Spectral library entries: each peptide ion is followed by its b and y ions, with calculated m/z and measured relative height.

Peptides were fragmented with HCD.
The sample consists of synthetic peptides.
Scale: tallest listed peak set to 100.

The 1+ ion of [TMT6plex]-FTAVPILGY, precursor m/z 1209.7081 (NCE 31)
{352.1867, 3} "y3"
{377.2386, 7} "b1"
{478.2863, 12} "b2"
{549.3234, 71} "b3"
{562.3235, 8} "y5"
{648.3918, 100} "b4"
{661.3920, 1} "y6"
{745.4446, 5} "b5"
{858.5287, 16} "b6"
{971.6127, 9} "b7"
{1028.6342, 4} "b8"

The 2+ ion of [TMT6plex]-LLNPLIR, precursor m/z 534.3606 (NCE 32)
{175.1190, 86} "y1"
{288.2030, 4} "y2"
{343.2543, 28} "b1"
{456.3383, 18} "b2"
{498.3398, 14} "y4"
{570.3813, 100} "b3"
{612.3828, 15} "y5"
{667.4340, 6} "b4"
{725.4669, 36} "y6"
{780.5181, 64} "b5"
{893.6022, 37} "b6"

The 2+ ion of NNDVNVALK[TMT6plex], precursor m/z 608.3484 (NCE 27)
{229.0931, 15} "b2"
{344.1201, 58} "b3"
{376.2757, 45} "y1"
{443.1885, 16} "b4"
{489.3598, 39} "y2"
{557.2314, 8} "b5"
{560.3969, 100} "y3"
{656.2998, 16} "b6"
{659.4653, 24} "y4"
{727.3369, 3} "b7"
{773.5082, 57} "y5"
{872.5767, 13} "y6"
{987.6036, 5} "y7"

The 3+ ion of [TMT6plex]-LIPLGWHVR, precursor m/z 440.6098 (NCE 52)
{175.1190, 21} "y1"
{206.1268, 3} "y3^2"
{274.1874, 9} "y2"
{343.2543, 100} "b1"
{411.2463, 6} "y3"
{456.3383, 40} "b2"
{654.3470, 4} "y5"
{767.4311, 1} "y6"

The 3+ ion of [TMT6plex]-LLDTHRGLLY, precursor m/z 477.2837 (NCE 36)
{182.0812, 46} "y1"
{295.1652, 4} "y2"
{343.2543, 24} "b1"
{405.2396, 2} "b5^2"
{430.2429, 2} "y7^2"
{456.3383, 15} "b2"
{483.2901, 25} "b6^2"
{511.8009, 62} "b7^2"
{568.3429, 72} "b8^2"
{571.3653, 100} "b3"
{621.3719, 9} "y5"
{624.8849, 11} "b9^2"
{672.4130, 11} "b4"
{758.4308, 7} "y6"
{809.4719, 5} "b5"
{859.4785, 3} "y7"
{974.5054, 2} "y8"

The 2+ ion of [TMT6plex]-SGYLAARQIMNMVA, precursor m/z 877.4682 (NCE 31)
{189.1234, 4} "y2"
{317.2022, 10} "b1"
{374.2237, 5} "b2"
{474.7769, 6} "b7^2"
{537.2870, 10} "b3"
{538.8062, 4} "b8^2"
{595.3481, 7} "b9^2"
{650.3711, 9} "b4"
{660.8684, 10} "b10^2"
{717.8899, 65} "b11^2"
{721.4082, 6} "b5"
{783.4101, 100} "b12^2"
{792.4453, 6} "b6"
{832.9443, 92} "b13^2"
{1033.5281, 5} "y9"
{1104.5652, 5} "y10"
{1217.6493, 4} "y11"

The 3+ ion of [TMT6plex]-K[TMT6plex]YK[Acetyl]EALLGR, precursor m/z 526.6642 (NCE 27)
{175.1190, 50} "y1"
{232.1404, 8} "y2"
{294.2177, 40} "b1^2"
{345.2245, 6} "y3"
{375.7494, 17} "b2^2"
{458.3085, 8} "y4"
{460.8021, 58} "b3^2"
{525.3234, 100} "b4^2"
{529.3456, 50} "y5"
{560.8420, 91} "b5^2"
{617.3840, 100} "b6^2"
{658.3882, 22} "y6"
{673.9260, 60} "b7^2"
{702.4368, 45} "b8^2"
{828.4938, 9} "y7"
{991.5571, 8} "y8"

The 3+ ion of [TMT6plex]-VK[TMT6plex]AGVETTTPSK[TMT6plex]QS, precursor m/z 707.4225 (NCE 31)
{329.2386, 3} "b1"
{343.7519, 4} "b2^2"
{379.2704, 7} "b3^2"
{388.2292, 36} "y5^2"
{407.7812, 7} "b4^2"
{438.7531, 8} "y6^2"
{457.3154, 18} "b5^2"
{521.8367, 46} "b6^2"
{572.3605, 36} "b7^2"
{591.3663, 5} "y3"
{622.8843, 52} "b8^2"
{673.4082, 100} "b9^2"
{678.3984, 14} "y4"
{775.4511, 93} "y5"
{876.4988, 18} "y6"
{896.5145, 5} "y13^2"
{913.6235, 3} "b5"
{977.5465, 12} "y7"
{1042.6661, 3} "b6"
{1078.5941, 10} "y8"
{1143.7137, 4} "b7"
{1207.6367, 4} "y9"
{1345.8091, 6} "b9"

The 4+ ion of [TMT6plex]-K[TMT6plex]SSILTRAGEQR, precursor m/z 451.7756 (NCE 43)
{175.1190, 100} "y1"
{294.2177, 19} "b1^2"
{303.1775, 99} "y2"
{337.7337, 19} "b2^2"
{381.2497, 100} "b3^2"
{409.2174, 3} "y7^2"
{415.6079, 8} "b7^3"
{432.2201, 7} "y3"
{437.7917, 63} "b4^2"
{458.2941, 13} "b9^3"
{465.7594, 7} "y8^2"
{489.2416, 36} "y4"
{494.3338, 34} "b5^2"
{501.3083, 18} "b10^3"
{543.9944, 12} "b11^3"
{544.8576, 10} "b6^2"
{560.2787, 53} "y5"
{565.8174, 7} "y10^2"
{609.3335, 16} "y11^2"
{761.4922, 3} "b3"
{874.5762, 3} "b4"

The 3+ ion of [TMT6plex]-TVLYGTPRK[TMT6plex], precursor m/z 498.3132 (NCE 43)
{315.2184, 19} "y3^2"
{331.2179, 41} "b1"
{376.2757, 77} "y1"
{394.2530, 5} "y5^2"
{430.2863, 87} "b2"
{475.7847, 7} "y6^2"
{532.3267, 12} "y7^2"
{543.3704, 100} "b3"
{559.3320, 13} "b8^2"
{581.8609, 19} "y8^2"
{706.4337, 21} "b4"
{763.4551, 25} "b5"
{787.4988, 9} "y5"
{864.5028, 8} "b6"
{950.5621, 10} "y6"
{1063.6461, 4} "y7"

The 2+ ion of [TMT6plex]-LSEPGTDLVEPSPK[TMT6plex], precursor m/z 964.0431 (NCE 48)
{343.2543, 100} "b1"
{376.2757, 39} "y1"
{430.2863, 63} "b2"
{473.3285, 81} "y2"
{559.3289, 45} "b3"
{656.3817, 3} "b4"
{657.4133, 11} "y4"
{713.4031, 4} "b5"
{786.4559, 3} "y5"
{814.4508, 2} "b6"
{929.4777, 25} "b7"
{1042.5618, 2} "b8"

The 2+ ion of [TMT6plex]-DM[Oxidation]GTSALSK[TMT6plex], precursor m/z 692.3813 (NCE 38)
{345.1971, 100} "b1"
{376.2757, 60} "y1"
{463.3078, 80} "y2"
{576.3918, 40} "y3"
{647.4290, 40} "y4"
{734.4610, 60} "y5"
{892.5301, 40} "y7"

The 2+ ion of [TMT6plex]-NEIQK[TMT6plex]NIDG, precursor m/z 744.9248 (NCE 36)
{344.2131, 23} "b1"
{473.2557, 58} "b2"
{536.3318, 24} "b5^2"
{586.3398, 36} "b3"
{593.3532, 63} "b6^2"
{649.8953, 22} "b7^2"
{707.4088, 100} "b8^2"
{714.3984, 34} "b4"
{775.4511, 20} "y5"
{903.5097, 19} "y6"
{1016.5938, 15} "y7"
{1145.6364, 10} "y8"